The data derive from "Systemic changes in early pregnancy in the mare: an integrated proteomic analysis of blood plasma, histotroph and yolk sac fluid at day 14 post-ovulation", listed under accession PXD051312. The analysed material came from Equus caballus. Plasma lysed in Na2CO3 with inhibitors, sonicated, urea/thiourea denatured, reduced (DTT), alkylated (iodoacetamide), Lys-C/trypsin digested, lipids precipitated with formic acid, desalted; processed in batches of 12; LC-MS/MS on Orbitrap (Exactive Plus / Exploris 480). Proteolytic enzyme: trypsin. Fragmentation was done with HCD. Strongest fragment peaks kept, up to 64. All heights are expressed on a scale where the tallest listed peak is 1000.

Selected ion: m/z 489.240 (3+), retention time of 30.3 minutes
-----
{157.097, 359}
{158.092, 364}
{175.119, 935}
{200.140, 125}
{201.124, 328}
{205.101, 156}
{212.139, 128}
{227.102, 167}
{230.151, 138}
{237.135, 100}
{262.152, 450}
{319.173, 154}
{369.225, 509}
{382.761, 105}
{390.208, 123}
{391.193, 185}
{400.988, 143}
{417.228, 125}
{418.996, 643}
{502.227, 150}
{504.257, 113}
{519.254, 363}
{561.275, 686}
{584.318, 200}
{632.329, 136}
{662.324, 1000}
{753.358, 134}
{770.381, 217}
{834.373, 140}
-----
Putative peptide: RLM[+15.9949]STNDLQESR (confidence 0.99)
Mods: oxidation on M3; Elemental formula: C57H100N20O23S; Explained intensity: 38%; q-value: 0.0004; Neutral mass: 1464.698 Da; Order not fixed by the main ion series: R1-M3, T5-D7
Labelled peaks:
-----
{157.097, 359} <?>
{158.092, 364} <y1-NH3>
{175.119, 935} <y1>
{200.140, 125} <?>
{201.124, 328} <?>
{205.101, 156} <?>
{212.139, 128} <?>
{227.102, 167} <?>
{230.151, 138} <?>
{237.135, 100} <?>
{262.152, 450} <y2>
{319.173, 154} <?>
{369.225, 509} <?>
{382.761, 105} <?>
{390.208, 123} <?>
{391.193, 185} <y3>
{400.988, 143} <?>
{417.228, 125} <b3>
{418.996, 643} <?>
{502.227, 150} <y4-NH3>
{504.257, 113} <b4>
{519.254, 363} <y4>
{561.275, 686} <?>
{584.318, 200} <?>
{632.329, 136} <y5>
{662.324, 1000} <?>
{753.358, 134} <?>
{770.381, 217} <b7-CH4SO>
{834.373, 140} <b7>
-----